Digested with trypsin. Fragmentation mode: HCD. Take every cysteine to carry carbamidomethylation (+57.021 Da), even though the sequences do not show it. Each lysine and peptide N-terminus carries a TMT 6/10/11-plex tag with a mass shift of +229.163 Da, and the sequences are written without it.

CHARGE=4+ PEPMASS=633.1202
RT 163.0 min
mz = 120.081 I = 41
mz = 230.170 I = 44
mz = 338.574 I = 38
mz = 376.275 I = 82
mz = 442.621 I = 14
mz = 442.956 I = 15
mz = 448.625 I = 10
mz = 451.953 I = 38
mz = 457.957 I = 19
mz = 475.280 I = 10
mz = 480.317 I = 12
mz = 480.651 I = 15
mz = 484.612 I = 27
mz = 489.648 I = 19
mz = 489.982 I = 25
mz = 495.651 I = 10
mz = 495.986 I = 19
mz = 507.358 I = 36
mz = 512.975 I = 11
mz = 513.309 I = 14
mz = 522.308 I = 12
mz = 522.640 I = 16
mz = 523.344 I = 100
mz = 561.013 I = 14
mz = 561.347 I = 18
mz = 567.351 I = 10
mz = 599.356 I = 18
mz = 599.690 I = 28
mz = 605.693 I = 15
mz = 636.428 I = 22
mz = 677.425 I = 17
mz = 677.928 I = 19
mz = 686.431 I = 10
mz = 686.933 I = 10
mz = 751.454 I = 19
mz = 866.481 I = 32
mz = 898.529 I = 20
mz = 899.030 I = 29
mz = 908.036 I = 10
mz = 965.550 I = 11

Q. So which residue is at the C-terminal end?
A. K, that is, lysine.

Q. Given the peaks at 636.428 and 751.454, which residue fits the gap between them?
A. The distance between the peaks is 115.026, which fits the residue mass of aspartate (D), 115.027.

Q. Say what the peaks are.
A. 376.275 (y1) | 523.344 (y2) | 636.428 (y3) | 751.454 (y4) | 866.481 (y5) | 965.550 (y6) | 484.612 (b6³⁺) | 522.308 (b7³⁺) | 507.358 (b3-H3PO4²⁺) | 677.425 (b6-H3PO4²⁺) | 898.529 (b10-H3PO4²⁺) | 120.081 (immonium F) | 230.170 (intact tag) | 522.640 (b7³⁺+i) | 677.928 (b6-H3PO4²⁺+i) | 899.030 (b10-H3PO4²⁺+i)

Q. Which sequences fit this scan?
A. KKS(ph)PNELVDDLFK, probability 99%

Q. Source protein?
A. NSFL1 cofactor p47 (Nsfl1c, Q9CZ44), residues 112 to 124.